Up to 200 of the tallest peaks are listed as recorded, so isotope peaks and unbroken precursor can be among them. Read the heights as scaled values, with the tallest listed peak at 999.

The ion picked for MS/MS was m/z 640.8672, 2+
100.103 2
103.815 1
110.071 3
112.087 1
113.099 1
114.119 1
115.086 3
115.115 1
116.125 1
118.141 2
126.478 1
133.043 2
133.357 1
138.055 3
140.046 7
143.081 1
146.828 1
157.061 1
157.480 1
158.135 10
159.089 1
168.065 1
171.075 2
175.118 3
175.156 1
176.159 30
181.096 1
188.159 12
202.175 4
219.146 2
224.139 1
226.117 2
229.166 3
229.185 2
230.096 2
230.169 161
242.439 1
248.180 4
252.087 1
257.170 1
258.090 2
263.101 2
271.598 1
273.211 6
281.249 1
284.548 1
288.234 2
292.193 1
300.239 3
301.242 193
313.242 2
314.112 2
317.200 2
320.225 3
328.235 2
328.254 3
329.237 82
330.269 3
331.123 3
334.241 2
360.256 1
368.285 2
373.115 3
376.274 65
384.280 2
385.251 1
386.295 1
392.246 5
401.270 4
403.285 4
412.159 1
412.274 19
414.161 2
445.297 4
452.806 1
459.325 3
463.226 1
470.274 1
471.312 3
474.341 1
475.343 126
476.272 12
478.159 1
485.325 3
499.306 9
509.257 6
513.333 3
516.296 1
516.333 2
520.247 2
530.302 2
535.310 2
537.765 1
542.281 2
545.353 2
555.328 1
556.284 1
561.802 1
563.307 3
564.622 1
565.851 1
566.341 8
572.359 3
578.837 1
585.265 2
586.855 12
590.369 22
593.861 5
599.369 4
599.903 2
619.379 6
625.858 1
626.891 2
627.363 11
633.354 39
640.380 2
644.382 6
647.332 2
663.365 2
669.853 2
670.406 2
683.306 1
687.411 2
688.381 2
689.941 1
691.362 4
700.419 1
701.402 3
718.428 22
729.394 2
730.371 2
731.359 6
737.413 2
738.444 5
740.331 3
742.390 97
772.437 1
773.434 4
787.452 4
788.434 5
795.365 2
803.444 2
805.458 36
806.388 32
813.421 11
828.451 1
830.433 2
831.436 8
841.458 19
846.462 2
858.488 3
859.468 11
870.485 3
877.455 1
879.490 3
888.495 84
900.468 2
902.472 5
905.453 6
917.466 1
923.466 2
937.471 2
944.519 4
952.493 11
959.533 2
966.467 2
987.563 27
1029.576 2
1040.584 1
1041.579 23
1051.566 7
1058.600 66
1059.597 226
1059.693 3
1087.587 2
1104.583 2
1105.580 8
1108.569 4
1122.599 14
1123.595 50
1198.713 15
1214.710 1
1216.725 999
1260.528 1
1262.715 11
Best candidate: (+229.16)-VM(+15.99)SQDVK(+229.16)
Confidence: confident
PTMs: a TMT 6/10/11-plex tag on the N-terminus, oxidation on M2 and a TMT 6/10/11-plex tag on K7
Calculated mass: 1279.7212 Da
Precursor error: -1.0 ppm
Intensity explained: 35%
Cleavages seen: 6 of 6
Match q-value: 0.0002
Source protein: FERM domain-containing protein (NEMVEDRAFT_v1g247943, A7SXF9)
Location: 69-75
Organism: Nematostella vectensis
Order taken from the database: none
Fragment annotation:
a1: 301.242
whole tag: 230.169
y2: 475.343
b5-CH4SO: 742.390
y6-CH4SO: 888.495
b1: 329.237
y1: 376.274
y5: 805.458
b5: 806.388
y3: 590.369
y4: 718.428
b2-CH4SO: 412.274
b6-CH4SO: 841.458
b2: 476.272
y6: 952.493
b4-CH4SO: 627.363
b3-CH4SO: 499.306
b6: 905.453
y5-NH3: 788.434
b4: 691.362
y5-H2O: 787.452
b3: 563.307
y4-NH3: 701.402
y3-H2O: 572.359
internal-SQD: 331.123
a4: 663.365
a3: 535.310
internal-M(+15.99)SQD: 478.159
y4-H2O: 700.419

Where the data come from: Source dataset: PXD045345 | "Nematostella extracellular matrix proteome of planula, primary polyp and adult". Sample from Nematostella vectensis. Proteins were proteolysed with trypsin. Source instrument: Q Exactive.